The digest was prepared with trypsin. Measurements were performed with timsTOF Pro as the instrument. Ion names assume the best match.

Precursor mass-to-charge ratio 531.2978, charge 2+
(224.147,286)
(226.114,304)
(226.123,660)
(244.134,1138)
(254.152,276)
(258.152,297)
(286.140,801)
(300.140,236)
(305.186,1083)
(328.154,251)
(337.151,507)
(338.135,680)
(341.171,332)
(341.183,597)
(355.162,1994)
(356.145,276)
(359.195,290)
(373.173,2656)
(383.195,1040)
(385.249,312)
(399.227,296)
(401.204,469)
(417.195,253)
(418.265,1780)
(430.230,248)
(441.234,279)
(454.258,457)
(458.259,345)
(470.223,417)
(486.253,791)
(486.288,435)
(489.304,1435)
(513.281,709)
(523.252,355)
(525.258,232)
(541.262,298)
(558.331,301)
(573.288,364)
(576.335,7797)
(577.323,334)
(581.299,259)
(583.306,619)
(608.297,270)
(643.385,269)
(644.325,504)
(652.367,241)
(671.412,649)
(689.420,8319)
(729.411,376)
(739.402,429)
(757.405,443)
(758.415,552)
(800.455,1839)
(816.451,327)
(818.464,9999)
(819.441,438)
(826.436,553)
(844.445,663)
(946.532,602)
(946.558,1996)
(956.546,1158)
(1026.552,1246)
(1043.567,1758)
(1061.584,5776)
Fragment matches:
m/z 818.464: y8
m/z 689.420: y7
m/z 576.335: y6
m/z 1061.584: prec
m/z 373.173: b3
m/z 946.558: y9
m/z 355.162: b3-H2O
m/z 800.455: y8-H2O
m/z 418.265: y4
m/z 489.304: y5
m/z 244.134: b2
m/z 305.186: y3
m/z 486.253: b4
m/z 844.445: b8
m/z 671.412: y7-H2O
m/z 826.436: b8-H2O
m/z 644.325: b6
m/z 401.204: int(EISA)
m/z 757.405: b7
m/z 739.402: b7-H2O
m/z 729.411: a7
m/z 573.288: b5
m/z 458.259: a4
m/z 816.451: a8
m/z 558.331: y6-H2O
m/z 359.195: int(SALS)
m/z 356.145: b3-NH3
Top hit: DKEISALSAK (prob. 0.99)
Formula: C45H80N12O17
Calculated monoisotopic mass: 1060.5764 Da
Error: +4.3 ppm
Bonds covered: 8 of 9
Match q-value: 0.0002
Observed mass: 1060.581 Da